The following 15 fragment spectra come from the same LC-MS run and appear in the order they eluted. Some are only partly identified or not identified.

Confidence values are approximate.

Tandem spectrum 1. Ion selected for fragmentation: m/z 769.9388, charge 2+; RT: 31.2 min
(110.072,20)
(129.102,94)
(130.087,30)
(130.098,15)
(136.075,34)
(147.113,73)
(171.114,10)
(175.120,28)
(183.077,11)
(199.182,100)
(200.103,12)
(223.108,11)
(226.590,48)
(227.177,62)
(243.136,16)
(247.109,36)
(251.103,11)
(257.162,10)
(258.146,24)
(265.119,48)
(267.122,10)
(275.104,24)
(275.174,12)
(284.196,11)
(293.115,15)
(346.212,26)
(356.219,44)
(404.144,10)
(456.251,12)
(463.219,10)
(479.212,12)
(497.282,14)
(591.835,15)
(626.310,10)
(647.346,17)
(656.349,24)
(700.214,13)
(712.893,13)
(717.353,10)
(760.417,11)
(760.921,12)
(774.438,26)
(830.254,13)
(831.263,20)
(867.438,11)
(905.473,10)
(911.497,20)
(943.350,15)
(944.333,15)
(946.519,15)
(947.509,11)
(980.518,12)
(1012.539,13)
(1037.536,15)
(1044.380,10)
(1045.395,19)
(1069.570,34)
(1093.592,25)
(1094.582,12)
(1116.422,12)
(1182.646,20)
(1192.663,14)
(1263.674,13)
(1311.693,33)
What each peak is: 110.072 Imm-H, 129.102 y(1)-H2O, 130.087 y(1)-NH3, 147.113 y(1), 171.114 int LG, 199.182 a(2), 200.103 int AQ, 227.177 b(2), 243.136 int IE, 257.162 y(2)-H2O, 258.146 y(2)-NH3, 275.174 y(2), 284.196 int LVA, 346.212 y(3), 356.219 b(3), 456.251 y(8) 2+, 591.835 y(11) 2+, 647.346 y(12)-H2O 2+, 656.349 y(12) 2+, 712.893 y(13) 2+, 760.417 p-H2O 2+, 760.921 p-NH3 2+, 774.438 y(7), 911.497 y(8), 980.518 b(9), 1012.539 y(9), 1069.570 y(10), 1093.592 b(10), 1182.646 y(11), 1192.663 b(11), 1311.693 y(12)
Call: IIELGTHSELVAQK isolated at M+1
Estimated probability: 99%
Mods: none
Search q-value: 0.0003

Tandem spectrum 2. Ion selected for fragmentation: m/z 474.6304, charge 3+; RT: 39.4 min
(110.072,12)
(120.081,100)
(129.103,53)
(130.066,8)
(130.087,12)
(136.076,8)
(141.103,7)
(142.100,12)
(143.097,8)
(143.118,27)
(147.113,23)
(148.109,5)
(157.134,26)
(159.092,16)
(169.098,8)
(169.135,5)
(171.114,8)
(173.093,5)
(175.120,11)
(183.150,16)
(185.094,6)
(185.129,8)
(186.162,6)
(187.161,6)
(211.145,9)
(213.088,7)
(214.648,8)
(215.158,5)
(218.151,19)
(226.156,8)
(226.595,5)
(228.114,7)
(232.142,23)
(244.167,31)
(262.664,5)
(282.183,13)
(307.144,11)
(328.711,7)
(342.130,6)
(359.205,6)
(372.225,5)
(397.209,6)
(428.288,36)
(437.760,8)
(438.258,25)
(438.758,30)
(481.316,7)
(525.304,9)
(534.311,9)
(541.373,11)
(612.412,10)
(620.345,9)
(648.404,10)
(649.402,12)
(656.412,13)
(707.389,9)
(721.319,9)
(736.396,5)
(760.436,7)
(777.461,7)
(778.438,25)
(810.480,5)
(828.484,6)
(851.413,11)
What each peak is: 129.103 y(1)-H2O, 130.087 y(1)-NH3, 147.113 y(1), 148.109 b(3)-H2O 2+, 157.134 a(2), 185.129 b(2), 214.648 y(4) 2+, 218.151 y(2), 282.183 int PAL, 397.209 int PALD, 428.288 y(4), 481.316 b(5), 541.373 y(5), 612.412 y(6), 810.480 b(8), 828.484 y(8)
Call: ALKPALDTALPIAK
Estimated probability: 99%
Mods: none
Mass error: +2.8 ppm
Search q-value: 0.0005

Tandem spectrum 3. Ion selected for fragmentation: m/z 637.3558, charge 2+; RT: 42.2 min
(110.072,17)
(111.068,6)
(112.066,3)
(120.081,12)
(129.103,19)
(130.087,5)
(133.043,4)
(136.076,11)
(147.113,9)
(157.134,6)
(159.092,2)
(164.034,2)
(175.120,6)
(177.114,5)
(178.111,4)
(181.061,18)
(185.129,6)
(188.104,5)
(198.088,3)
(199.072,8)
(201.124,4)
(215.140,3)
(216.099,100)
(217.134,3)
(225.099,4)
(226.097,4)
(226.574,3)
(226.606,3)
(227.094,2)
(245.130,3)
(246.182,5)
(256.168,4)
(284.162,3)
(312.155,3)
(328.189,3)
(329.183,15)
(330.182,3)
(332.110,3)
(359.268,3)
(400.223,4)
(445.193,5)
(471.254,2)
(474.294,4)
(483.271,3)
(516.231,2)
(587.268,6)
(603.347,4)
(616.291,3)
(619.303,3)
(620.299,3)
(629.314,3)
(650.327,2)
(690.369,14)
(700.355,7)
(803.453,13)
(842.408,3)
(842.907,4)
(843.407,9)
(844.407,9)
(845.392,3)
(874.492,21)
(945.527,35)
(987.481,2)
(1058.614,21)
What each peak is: 129.103 y(1)-H2O, 130.087 y(1)-NH3, 147.113 y(1), 157.134 int IA-CO, 185.129 int IA, 188.104 a(2), 198.088 b(2)-H2O, 199.072 b(2)-NH3, 201.124 int LS, 216.099 b(2), 246.182 y(2), 256.168 int IAA, 312.155 b(3)-NH3, 328.189 int DIV, 329.183 b(3), 332.110 int SED, 359.268 y(3), 400.223 b(4), 445.193 int LSED, 471.254 b(5), 474.294 y(4), 690.369 y(6), 803.453 y(7), 874.492 y(8), 945.527 y(9), 1058.614 y(10)
Call: SQIAALSEDIVK
Estimated probability: 99%
Mods: none
Mass error: +3.5 ppm
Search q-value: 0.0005

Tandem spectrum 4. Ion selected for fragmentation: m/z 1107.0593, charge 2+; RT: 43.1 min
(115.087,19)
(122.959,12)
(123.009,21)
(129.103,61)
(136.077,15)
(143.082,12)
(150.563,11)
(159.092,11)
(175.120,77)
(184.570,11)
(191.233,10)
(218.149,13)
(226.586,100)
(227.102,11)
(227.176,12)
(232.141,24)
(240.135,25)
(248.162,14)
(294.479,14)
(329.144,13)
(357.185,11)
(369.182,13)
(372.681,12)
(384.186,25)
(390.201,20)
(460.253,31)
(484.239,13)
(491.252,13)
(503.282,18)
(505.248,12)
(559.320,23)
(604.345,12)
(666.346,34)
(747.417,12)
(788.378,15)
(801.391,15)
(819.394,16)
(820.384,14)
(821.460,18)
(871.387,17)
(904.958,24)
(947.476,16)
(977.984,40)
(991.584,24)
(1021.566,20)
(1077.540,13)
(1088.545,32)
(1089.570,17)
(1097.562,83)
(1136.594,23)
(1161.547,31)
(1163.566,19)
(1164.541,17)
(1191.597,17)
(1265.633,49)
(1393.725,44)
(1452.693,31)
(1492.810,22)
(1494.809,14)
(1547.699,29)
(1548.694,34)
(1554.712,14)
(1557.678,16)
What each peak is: 136.077 Imm-Y, 175.120 y(1), 240.135 b(2)-H2O, 460.253 y(4), 559.320 y(5), 801.391 b(7)-H2O, 819.394 b(7), 821.460 y(7), 947.476 b(8), 977.984 y(17) 2+, 1021.566 y(9), 1097.562 p-H2O 2+, 1136.594 y(10), 1265.633 y(11), 1393.725 y(12), 1492.810 y(13), 1554.712 b(13)
Call: EKFGEEVKEDSLYVVAVDR isolated at M+1
Estimated probability: 98%
Mods: none
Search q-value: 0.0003
Protein match: Glutamyl-tRNA reductase-binding protein, chloroplastic (GLUTRBP, Q9LU39)
Residues: 155-173

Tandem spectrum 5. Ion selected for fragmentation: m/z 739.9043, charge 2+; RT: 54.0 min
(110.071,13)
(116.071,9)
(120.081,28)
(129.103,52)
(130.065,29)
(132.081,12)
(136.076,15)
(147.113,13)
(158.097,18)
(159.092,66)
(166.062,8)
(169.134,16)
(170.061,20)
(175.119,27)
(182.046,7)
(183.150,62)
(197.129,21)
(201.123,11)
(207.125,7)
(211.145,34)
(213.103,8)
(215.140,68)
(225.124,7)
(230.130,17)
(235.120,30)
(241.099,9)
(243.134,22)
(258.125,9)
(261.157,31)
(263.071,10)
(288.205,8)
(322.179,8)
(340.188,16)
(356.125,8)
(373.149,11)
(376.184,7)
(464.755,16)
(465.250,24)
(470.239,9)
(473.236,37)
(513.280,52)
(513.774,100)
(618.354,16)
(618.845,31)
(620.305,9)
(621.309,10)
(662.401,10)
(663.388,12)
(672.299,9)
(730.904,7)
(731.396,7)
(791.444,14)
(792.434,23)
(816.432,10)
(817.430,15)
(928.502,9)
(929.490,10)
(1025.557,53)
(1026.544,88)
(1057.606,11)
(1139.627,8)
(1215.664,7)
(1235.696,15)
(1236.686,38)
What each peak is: 110.071 Imm-H, 120.081 Imm-F, 175.119 y(1), 183.150 int IP-CO, 207.125 int PH-CO, 211.145 int IP, 215.140 a(2), 225.124 b(2)-H2O, 235.120 int PH, 243.134 b(2), 322.179 b(3)-H2O, 340.188 b(3), 465.250 y(7) 2+, 513.774 y(8) 2+, 618.845 y(10) 2+, 663.388 y(5), 730.904 p-H2O 2+, 731.396 p-NH3 2+, 792.434 y(6), 816.432 b(7), 929.490 y(7), 1026.544 y(8), 1139.627 y(9), 1236.686 y(10)
Call: EIPLPHEFILN[Deamidated]R
Estimated probability: 90%
Mods: deamidation on N11
Mass error: +0.8 ppm
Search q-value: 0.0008

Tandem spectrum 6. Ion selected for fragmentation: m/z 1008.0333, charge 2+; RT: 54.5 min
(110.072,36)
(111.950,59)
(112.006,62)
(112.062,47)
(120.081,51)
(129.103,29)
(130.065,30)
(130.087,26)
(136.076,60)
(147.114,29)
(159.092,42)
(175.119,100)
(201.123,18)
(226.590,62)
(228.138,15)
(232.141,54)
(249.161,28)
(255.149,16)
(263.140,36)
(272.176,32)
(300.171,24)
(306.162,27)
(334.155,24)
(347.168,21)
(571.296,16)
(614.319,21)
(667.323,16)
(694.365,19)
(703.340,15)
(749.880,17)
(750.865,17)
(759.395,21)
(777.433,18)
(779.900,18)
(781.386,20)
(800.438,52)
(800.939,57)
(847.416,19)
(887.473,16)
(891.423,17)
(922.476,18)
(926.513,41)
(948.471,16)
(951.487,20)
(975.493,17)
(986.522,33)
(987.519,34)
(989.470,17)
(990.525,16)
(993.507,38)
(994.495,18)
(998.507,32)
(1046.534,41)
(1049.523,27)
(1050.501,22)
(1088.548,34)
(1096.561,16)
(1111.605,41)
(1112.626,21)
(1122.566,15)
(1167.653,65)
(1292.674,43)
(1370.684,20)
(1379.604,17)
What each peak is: 120.081 Imm-F, 159.092 Imm-W, 175.119 y(1), 272.176 a(2), 300.171 b(2), 571.296 b(4), 749.880 b(13) 2+, 800.438 y(14) 2+, 800.939 y(14) 2+ isotope, 847.416 b(6), 926.513 y(8), 998.507 p-H2O 2+, 1088.548 b(9), 1167.653 y(11), 1370.684 b(12)
Call: LWDRFEGALPANQLVER isolated at M+1
Estimated probability: 99%
Mods: none
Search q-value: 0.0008

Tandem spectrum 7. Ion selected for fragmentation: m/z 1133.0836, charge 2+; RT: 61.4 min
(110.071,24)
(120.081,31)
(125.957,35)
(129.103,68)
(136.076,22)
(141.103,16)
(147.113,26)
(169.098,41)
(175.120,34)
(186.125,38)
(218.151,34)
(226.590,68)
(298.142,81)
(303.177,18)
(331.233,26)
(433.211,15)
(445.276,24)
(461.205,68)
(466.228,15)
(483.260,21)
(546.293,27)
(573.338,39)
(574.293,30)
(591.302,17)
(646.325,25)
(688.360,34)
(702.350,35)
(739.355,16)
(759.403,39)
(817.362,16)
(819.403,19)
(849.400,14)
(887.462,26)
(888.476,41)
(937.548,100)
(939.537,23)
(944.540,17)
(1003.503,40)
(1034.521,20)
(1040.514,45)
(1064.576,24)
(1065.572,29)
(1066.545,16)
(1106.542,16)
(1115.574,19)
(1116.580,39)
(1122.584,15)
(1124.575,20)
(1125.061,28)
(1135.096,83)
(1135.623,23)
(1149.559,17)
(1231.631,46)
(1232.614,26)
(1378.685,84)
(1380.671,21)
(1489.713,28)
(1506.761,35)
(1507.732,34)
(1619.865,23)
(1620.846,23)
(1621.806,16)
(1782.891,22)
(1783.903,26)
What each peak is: 120.081 Imm-F, 129.103 y(1)-H2O, 136.076 Imm-Y, 147.113 y(1), 169.098 b(2)-NH3, 186.125 b(2), 218.151 y(2), 298.142 int PAE, 331.233 y(3), 445.276 y(4), 461.205 int PAEY, 466.228 b(5)-NH3, 483.260 b(5), 573.338 y(5), 646.325 b(6), 688.360 y(6), 702.350 int PAEYLQ, 759.403 b(7), 887.462 b(8), 888.476 y(8), 1003.503 y(9), 1034.521 b(9), 1040.514 y(18) 2+, 1116.580 y(10), 1124.575 p-NH3 2+, 1149.559 b(10), 1231.631 y(11), 1378.685 y(12), 1489.713 y(13)-NH3, 1506.761 y(13), 1782.891 y(15), 1783.903 y(15) isotope
Call: GKPAEYLQFDLDSLDQNLAK
Estimated probability: 50%
Competing matches: GKPAEYLQFDIDSLDQNLAK, probability 50%
I/L variants: identical fragment masses.

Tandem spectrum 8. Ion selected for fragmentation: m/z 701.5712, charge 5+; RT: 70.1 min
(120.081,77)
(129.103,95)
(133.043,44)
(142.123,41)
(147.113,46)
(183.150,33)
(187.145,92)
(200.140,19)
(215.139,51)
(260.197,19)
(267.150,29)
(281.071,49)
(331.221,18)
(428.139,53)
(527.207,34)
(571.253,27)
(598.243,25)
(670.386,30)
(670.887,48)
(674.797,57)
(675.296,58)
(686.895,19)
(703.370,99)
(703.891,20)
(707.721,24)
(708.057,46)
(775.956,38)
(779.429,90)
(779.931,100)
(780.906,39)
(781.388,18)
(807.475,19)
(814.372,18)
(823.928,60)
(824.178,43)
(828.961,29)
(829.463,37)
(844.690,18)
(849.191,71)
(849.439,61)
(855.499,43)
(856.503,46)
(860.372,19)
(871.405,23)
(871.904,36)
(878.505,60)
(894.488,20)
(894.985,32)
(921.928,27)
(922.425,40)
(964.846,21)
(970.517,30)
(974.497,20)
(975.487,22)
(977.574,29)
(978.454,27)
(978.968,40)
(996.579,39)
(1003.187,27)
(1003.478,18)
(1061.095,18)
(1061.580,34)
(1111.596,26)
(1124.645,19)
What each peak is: 120.081 Imm-F, 129.103 y(1)-H2O, 147.113 y(1), 187.145 y(3) 2+, 215.139 b(2), 260.197 y(2), 670.386 y(13) 2+, 670.887 y(13) 2+ isotope, 855.499 y(8), 856.503 y(8) isotope, 970.517 y(9)
Call: ITN[Deamidated]GLDFEDKLHPGGPFDPLGLAKDPEQGALLK
Estimated probability: 40%
Competing matches: ITNGLDFEDKLHPGGPFDPLGLAKDPEQGALLK isolated at M+1, probability 20%

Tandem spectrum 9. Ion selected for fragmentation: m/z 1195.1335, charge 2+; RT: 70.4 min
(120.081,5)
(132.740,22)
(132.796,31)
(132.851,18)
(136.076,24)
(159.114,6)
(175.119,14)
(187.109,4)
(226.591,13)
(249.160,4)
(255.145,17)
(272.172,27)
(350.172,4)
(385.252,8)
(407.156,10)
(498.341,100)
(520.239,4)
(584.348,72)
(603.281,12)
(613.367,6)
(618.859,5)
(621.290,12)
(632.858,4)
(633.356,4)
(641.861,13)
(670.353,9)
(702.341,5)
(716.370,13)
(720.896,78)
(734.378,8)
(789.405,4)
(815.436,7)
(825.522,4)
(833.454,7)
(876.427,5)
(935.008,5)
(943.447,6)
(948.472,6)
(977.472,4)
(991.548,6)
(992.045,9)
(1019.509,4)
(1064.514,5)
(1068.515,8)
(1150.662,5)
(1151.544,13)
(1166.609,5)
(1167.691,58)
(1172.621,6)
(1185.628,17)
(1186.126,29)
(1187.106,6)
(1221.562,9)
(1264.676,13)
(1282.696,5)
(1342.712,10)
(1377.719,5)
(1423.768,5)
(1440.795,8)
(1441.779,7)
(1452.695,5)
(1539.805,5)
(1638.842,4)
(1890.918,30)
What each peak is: 136.076 Imm-Y, 175.119 y(1), 255.145 y(2)-NH3, 272.172 y(2), 385.252 y(3), 407.156 b(4), 498.341 y(4), 520.239 b(5), 603.281 b(6)-H2O, 613.367 y(5), 621.290 b(6), 632.858 y(11)-H2O 2+, 633.356 y(11)-NH3 2+, 641.861 y(11) 2+, 716.370 b(7)-H2O, 720.896 y(13) 2+, 734.378 b(7), 815.436 b(8)-H2O, 825.522 y(7), 833.454 b(8), 935.008 y(17) 2+, 948.472 b(9), 991.548 y(18) 2+, 992.045 y(18) 2+ isotope, 1019.509 b(10), 1150.662 y(10)-NH3, 1167.691 y(10), 1185.628 p-H2O 2+, 1186.126 p-NH3 2+, 1221.562 b(12), 1282.696 y(11), 1423.768 y(13)-NH3, 1440.795 y(13), 1890.918 b(18)
Call: GGYEITIVDASN[Deamidated]GREVIDIIPR isolated at M+1
Estimated probability: 90%
Mods: deamidation on N12

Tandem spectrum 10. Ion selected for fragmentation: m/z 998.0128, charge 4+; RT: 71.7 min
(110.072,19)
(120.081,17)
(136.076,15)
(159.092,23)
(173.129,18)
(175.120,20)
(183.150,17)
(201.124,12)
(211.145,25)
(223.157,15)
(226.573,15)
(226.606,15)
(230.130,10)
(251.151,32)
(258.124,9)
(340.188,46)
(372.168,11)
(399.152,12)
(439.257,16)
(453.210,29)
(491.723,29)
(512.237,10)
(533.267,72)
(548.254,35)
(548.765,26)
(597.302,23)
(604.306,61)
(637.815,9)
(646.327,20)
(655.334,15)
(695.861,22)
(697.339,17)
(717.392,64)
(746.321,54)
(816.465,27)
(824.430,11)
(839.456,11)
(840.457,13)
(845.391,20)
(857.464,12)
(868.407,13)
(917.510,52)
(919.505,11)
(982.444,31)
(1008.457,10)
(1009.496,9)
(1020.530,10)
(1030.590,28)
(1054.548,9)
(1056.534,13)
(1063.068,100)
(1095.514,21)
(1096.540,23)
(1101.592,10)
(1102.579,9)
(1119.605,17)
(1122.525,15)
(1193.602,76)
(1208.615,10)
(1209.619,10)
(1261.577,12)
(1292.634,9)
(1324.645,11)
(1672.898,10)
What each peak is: none made
Call: unidentified

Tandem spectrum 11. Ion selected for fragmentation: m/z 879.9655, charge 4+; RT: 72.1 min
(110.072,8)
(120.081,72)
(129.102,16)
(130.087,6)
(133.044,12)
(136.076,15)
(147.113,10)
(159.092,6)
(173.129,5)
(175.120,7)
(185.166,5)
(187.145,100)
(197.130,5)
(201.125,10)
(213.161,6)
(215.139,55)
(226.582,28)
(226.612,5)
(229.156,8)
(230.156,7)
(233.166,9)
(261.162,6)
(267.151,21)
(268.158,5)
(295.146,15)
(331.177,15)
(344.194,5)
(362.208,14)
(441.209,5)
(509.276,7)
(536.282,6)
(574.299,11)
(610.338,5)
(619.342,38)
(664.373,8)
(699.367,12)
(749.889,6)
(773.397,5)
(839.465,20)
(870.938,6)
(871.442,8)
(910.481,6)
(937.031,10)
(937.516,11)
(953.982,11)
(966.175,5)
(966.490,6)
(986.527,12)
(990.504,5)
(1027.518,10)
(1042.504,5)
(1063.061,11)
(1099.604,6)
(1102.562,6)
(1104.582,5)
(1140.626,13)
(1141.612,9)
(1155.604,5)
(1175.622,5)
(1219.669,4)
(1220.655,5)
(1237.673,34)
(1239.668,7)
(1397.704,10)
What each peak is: 120.081 Imm-F, 129.102 y(1)-H2O, 130.087 y(1)-NH3, 133.044 Imm-C(cam), 147.113 y(1), 159.092 Imm-W, 173.129 int LS-CO, 187.145 a(2), 197.130 b(2)-H2O, 201.125 int LS, 215.139 b(2), 233.166 int LF-CO, 261.162 int LF, 267.151 int FF-CO, 295.146 int FF, 331.177 y(2)-H2O, 344.194 b(3)-H2O, 362.208 b(3), 509.276 b(4), 536.282 int PPNIN, 574.299 y(4), 619.342 y(10) 2+, 699.367 y(11) 2+, 749.889 y(12) 2+, 870.938 y(14) 2+, 871.442 y(14) 2+ isotope, 953.982 y(16)-H2O 2+, 1140.626 y(9), 1220.655 y(10)-NH3, 1237.673 y(10), 1397.704 y(11)
Call: TLFFLSDDSTLRPVAIELTC[Carbamidomethyl]PPNINKPQW[Oxidation]K
Estimated probability: 40%

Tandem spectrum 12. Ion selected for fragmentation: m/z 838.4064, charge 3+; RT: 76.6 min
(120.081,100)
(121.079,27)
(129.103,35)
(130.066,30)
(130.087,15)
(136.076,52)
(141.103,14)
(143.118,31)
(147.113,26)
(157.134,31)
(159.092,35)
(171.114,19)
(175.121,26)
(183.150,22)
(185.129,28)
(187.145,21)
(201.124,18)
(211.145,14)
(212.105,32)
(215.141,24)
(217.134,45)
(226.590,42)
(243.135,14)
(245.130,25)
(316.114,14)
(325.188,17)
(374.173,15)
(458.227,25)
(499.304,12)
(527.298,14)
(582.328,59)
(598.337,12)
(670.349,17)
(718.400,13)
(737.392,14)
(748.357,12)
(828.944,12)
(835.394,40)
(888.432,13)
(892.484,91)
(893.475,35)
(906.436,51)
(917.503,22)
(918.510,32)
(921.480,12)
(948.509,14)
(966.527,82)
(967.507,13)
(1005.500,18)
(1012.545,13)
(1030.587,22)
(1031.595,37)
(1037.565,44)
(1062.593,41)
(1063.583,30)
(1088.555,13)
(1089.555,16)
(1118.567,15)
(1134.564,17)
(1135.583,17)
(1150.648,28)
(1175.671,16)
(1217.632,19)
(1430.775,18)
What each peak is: 120.081 Imm-F, 129.103 y(1)-H2O, 130.087 y(1)-NH3, 136.076 Imm-Y, 147.113 y(1), 187.145 a(2), 215.141 b(2), 374.173 int PFE, 748.357 y(7), 835.394 y(8), 888.432 y(9)-H2O, 906.436 y(9), 1005.500 y(10), 1134.564 y(11)
Call: LTYTLDEIEGPFEVASD[Dehydrated]GSVNFK
Estimated probability: 30%
Competing matches: LTYTLDEIEGPFEVASDGS[Dehydrated]VNFK, probability 5%
Localization is not certain.

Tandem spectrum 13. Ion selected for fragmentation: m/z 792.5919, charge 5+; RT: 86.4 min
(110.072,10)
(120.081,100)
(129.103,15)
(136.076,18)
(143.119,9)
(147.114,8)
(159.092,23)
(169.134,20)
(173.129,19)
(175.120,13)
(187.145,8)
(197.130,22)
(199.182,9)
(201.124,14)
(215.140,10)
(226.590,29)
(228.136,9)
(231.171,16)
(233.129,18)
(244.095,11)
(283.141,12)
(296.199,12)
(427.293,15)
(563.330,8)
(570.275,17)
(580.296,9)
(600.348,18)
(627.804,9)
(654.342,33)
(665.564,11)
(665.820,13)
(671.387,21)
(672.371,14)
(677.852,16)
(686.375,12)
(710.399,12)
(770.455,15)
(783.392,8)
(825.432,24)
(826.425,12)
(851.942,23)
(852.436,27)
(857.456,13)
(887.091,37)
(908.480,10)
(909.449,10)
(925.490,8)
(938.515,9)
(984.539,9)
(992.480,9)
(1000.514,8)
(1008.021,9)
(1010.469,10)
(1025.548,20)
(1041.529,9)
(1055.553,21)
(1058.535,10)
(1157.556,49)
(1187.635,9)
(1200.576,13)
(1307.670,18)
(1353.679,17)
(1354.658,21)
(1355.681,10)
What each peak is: 110.072 Imm-H, 120.081 Imm-F, 129.103 a(2), 136.076 Imm-Y, 147.114 y(1), 159.092 Imm-W, 228.136 b(3), 677.852 y(10) 2+, 887.091 y(21) 3+, 1041.529 y(16) 2+, 1055.553 b(10)
Call: VGALVQELNMMIPYADMLNHSFEPNC[Carbamidomethyl]FLHWRPK isolated at M+1
Estimated probability: 25%

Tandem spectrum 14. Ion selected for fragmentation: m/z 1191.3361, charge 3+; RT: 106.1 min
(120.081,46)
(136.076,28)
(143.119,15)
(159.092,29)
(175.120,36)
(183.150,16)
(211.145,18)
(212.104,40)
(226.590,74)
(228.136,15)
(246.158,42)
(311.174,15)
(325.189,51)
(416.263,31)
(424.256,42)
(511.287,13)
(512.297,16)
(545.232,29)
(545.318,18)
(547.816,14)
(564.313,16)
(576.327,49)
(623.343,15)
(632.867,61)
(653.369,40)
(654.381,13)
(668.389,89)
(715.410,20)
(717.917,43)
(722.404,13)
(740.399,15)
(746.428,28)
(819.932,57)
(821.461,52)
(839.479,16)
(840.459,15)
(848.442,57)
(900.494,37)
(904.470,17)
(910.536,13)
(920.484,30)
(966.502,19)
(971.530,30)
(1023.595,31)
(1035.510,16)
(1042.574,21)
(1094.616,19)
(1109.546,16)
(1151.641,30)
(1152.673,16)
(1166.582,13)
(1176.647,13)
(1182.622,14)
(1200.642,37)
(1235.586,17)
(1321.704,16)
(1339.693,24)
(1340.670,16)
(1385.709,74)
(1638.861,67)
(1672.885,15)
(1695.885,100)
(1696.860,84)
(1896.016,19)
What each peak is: 175.120 y(1), 183.150 int PL-CO, 211.145 int PL, 212.104 b(2), 228.136 int AVG, 246.158 y(2), 311.174 int GPGV, 325.189 b(3), 416.263 y(4), 424.256 b(4), 511.287 b(5), 564.313 b(6)-H2O, 653.369 b(7), 715.410 y(7), 740.399 b(8), 819.932 y(18) 2+, 821.461 b(9)-H2O, 839.479 b(9), 848.442 y(19) 2+, 900.494 y(9), 971.530 y(10), 1023.595 b(11), 1042.574 y(11), 1094.616 b(12), 1151.641 b(13), 1182.622 y(13)-H2O, 1200.642 y(13), 1385.709 y(15), 1638.861 y(18), 1695.885 y(19), 1896.016 y(21)
Call: NPLVSAASVIAAGLAVGLASIGPGVGQGTAAGQAVEGIAR isolated at M+1
Estimated probability: 99%
Mods: none
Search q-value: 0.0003

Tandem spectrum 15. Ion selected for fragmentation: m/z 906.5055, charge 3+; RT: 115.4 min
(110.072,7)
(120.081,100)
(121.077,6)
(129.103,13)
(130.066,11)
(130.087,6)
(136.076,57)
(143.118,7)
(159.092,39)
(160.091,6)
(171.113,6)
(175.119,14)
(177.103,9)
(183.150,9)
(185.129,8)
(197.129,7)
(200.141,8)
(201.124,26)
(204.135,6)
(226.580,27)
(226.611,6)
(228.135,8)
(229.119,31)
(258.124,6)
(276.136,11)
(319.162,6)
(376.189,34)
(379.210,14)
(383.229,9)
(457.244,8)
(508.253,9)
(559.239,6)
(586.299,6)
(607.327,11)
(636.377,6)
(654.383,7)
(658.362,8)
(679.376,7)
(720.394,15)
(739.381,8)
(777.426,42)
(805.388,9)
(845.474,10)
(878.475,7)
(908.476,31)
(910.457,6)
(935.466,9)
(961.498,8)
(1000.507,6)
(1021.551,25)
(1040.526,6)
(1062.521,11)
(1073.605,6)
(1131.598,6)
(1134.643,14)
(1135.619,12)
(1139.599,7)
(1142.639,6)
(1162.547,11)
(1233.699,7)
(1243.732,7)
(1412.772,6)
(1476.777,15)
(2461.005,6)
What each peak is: 120.081 Imm-F, 129.103 y(1)-H2O, 130.087 y(1)-NH3, 201.124 a(2), 204.135 y(2), 229.119 b(2), 319.162 y(3), 376.189 b(3), 383.229 int PSVV, 935.466 y(9), 1131.598 y(11)-CH4SO, 1142.639 b(11), 1412.772 y(14)-CH4SO, 1476.777 y(14)
Call: DLFLPSVVSLAVPLALM[Oxidation]SLTSEVN[Deamidated]GK
Estimated probability: 70%

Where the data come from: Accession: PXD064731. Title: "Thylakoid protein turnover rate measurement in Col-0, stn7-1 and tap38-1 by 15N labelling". In terms of species, the sample is from Arabidopsis thaliana. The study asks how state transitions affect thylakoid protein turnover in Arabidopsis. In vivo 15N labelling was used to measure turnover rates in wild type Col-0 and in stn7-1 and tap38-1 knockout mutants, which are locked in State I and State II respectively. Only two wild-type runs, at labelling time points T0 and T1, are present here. Peptides were generated by digestion with trypsin. Acquisition: HCD on Orbitrap Exploris 240.